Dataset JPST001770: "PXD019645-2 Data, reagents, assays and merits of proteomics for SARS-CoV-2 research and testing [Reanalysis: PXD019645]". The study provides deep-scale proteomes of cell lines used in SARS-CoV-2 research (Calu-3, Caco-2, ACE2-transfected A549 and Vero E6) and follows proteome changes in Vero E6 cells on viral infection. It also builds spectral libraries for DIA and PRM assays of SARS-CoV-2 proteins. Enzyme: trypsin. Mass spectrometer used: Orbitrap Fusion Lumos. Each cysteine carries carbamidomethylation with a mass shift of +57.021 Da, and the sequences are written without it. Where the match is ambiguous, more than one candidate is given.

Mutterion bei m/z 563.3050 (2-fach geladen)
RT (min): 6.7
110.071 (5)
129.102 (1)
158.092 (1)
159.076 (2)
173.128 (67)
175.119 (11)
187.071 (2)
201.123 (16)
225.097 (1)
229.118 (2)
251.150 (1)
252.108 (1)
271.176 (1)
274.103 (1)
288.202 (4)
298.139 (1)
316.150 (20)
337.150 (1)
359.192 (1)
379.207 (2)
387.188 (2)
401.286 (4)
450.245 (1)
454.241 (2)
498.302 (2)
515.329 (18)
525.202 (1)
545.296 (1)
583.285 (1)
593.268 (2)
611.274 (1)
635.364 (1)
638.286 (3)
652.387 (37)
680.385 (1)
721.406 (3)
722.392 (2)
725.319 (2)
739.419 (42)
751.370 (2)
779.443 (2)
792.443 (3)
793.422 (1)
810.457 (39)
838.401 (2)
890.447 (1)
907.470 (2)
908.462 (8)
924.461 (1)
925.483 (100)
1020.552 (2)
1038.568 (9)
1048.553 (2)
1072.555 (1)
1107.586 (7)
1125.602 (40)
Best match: SLDASHNLLR
Confidence: almost certain, 99%
Modified residues: none; Backbone bonds with an ion: 9 of 9; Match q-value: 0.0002; Precursor neutral mass: 1124.595 Da; Order not fixed by the main ion series: none
Peak assignments:
mz,ion
175.119,y1
288.202,y2
401.286,y3
515.329,y4
652.387,y5
739.419,y6
810.457,y7
925.483,y8
1038.568,y9
201.123,b2
316.150,b3
387.188,b4
611.274,b6
725.319,b7
838.401,b8
158.092,y1-NH3
271.176,y2-NH3
498.302,y4-NH3
635.364,y5-NH3
721.406,y6-H2O
722.392,y6-NH3
792.443,y7-H2O
793.422,y7-NH3
907.470,y8-H2O
908.462,y8-NH3
454.241,y8-H2O(2+)
1020.552,y9-H2O
298.139,b3-H2O
593.268,b6-H2O
173.128,a2
359.192,a4
583.285,a6
1125.602,precursor
159.076,AS internal
187.071,DA internal
225.097,SH internal
229.118,LD internal
252.108,HN internal
274.103,DAS internal
110.071,imm. H